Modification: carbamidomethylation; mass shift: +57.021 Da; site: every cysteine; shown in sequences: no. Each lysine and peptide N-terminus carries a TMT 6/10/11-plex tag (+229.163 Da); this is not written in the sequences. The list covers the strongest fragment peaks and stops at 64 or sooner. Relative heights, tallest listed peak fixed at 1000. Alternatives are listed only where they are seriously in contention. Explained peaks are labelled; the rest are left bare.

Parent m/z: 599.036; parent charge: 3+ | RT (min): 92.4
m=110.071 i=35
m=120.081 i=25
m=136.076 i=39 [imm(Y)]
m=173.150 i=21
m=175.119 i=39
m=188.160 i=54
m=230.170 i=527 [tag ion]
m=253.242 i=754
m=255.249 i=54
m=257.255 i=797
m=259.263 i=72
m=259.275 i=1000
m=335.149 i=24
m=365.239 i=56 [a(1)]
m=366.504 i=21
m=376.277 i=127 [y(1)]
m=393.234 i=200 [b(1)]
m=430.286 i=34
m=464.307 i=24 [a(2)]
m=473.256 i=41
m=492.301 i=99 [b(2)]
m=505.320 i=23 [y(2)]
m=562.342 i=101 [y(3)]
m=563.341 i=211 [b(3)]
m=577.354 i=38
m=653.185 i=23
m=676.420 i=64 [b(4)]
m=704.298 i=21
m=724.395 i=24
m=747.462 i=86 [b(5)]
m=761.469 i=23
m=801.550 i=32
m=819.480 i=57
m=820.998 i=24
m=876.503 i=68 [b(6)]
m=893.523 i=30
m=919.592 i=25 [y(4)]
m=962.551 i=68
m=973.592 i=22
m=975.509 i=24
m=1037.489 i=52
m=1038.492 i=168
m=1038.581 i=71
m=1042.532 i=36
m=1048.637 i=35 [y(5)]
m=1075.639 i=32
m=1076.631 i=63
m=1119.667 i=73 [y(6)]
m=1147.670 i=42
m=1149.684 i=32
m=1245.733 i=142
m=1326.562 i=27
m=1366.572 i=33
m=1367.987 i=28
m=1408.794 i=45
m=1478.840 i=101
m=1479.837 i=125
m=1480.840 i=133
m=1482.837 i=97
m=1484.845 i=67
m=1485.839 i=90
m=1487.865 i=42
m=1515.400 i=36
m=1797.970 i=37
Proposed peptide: YVAIAEKGEK (almost certain)
PTMs: only the fixed ones; Molecular formula: C74[13C]12H142N15[15N]3O22; Explained intensity: 27%; Bond coverage: 9 of 9; Residues whose order the peaks leave open: none

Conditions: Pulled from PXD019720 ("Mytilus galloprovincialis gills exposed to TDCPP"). The sample originates from Mytilus galloprovincialis. The sample: run type: fraction series; material: gills; mixed conditions: control, solvent control (acetone) and TDCPP 10 µg/L at 7 and 28 days; extract: high pH reversed-phase peptide fraction; fraction: fraction 5. The sample was digested using trypsin. Acquisition instrument: LTQ Orbitrap Elite.